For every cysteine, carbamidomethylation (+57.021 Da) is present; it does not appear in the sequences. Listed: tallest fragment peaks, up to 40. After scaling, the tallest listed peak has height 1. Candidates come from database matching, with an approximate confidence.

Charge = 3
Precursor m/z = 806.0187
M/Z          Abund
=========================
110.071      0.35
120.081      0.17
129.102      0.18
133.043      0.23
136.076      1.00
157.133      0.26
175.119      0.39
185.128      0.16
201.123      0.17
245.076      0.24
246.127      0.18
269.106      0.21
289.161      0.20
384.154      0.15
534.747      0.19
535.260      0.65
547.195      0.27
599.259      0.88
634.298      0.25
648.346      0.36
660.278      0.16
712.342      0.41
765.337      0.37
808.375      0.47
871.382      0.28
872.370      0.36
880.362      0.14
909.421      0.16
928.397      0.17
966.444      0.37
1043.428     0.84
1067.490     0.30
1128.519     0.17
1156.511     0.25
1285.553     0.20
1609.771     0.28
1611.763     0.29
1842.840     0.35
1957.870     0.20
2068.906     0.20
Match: YGYIHMYDIETGTCIYM[+15.9949]NR, very strong, 99%
Modifications: oxidation on M17
Calculated mass: 2415.0334 Da
Mass error: +0.4 ppm
Share of listed intensity explained: 72%
Bonds covered: 12 of 18
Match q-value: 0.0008
Neutral mass: 2415.034 Da
Order not shown by the fragments: Y1-Y3, I4-H5, T11-T13, Y16-M17
Fragment annotation:
ion	m/z
imm Y	136.076
y4	599.259
b8	1043.428
y4-CH4SO	535.260
y6-CH4SO	808.375
y5	712.342
y1	175.119
y8-CH4SO	966.444
b6	765.337
y5-CH4SO	648.346
y6	872.370
imm H	110.071
y9-CH4SO	1067.490
int(HMYD)	547.195
b9	1156.511
b5	634.298
imm C(cam)	133.043
int(HM)	269.106
y2	289.161
b10	1285.553
b7	928.397
a9	1128.519
y7-CH4SO	909.421
b3	384.154

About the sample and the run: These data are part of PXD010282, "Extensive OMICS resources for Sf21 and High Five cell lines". The study's record names Spodoptera frugiperda and Trichoplusia ni. Sample conditions: strain: Sf21; material: cells; extract: tryptic peptides, high pH reversed-phase prefractionated; method: MaxQuant Andromeda peak list, HCD FTMS. Peptides were produced with trypsin as the protease. Fragment peaks have been charge-reduced to 1+ wherever their charge could be determined.